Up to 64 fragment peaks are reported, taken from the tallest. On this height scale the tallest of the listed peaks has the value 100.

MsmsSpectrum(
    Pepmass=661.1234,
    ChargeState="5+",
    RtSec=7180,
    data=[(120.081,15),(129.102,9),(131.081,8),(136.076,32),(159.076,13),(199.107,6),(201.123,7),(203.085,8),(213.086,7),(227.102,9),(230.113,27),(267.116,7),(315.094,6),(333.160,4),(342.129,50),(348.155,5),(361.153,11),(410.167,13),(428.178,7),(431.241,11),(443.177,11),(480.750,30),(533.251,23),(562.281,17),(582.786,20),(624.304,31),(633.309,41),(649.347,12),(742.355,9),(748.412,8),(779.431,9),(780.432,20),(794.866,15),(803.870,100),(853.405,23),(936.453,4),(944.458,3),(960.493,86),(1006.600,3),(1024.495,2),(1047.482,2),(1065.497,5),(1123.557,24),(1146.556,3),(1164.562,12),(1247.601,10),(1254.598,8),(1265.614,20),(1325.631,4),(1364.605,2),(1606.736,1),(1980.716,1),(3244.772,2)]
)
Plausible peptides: {"ELVDRHGEEVTPEDVLSAAMYPDVFAHFK": "almost certain, 99%"}
Chemical formula: C148H221N37O47S; Calculated mass: 3300.5761 Da; Intensity explained: 90%; Bond coverage: 14 of 28; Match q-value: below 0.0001; Source protein: Pyruvate carboxylase, mitochondrial (PC, P11498); Position in protein: 993-1021; Neutral mass: 3300.581 Da; Order taken from the database: E1-E8, P12-D14, S17-A18, P22-D23, F25-A26, H27-K29
Peaks accounted for: 120.081 = imm F | 129.102 = y1-18 | 131.081 = SA-28 internal | 136.076 = imm Y | 159.076 = SA internal | 199.107 = TP internal | 201.123 = VT internal | 203.085 = AM internal | 213.086 = PD internal | 227.102 = PE internal | 230.113 = SAA internal | 342.129 = PED internal | 361.153 = SAAM internal | 431.241 = y3 | 443.177 = TPED internal | 480.750 = y8^2+ | 533.251 = b9^2+ | 562.281 = y9^2+ | 582.786 = b10^2+ | 624.304 = b11-18^2+ | 633.309 = b11^2+ | 649.347 = y5 | 742.355 = y13^2+ | 748.412 = y6 | 794.866 = b14-18^2+ | 803.870 = b14^2+ | 853.405 = b15^2+ | 936.453 = b8 | 944.458 = b17-18^2+ | 960.493 = y8 | 1024.495 = b19^2+ | 1047.482 = b9-18 | 1065.497 = b9 | 1123.557 = y9 | 1146.556 = b10-18 | 1164.562 = b10 | 1247.601 = b11-18 | 1254.598 = y10 | 1265.614 = b11 | 1325.631 = y11 | 1606.736 = b14

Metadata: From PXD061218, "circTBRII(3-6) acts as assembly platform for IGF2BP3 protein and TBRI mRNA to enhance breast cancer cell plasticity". This sample is of Homo sapiens origin. Recorded for this sample: strain: MDA-MB-231; material: cell lysate; extract: RNA pull-down with biotinylated antisense probe, on-bead tryptic digest. Proteins were digested with trypsin. The measurements used Orbitrap Exploris 480 as the mass spectrometer and HCD for fragmentation.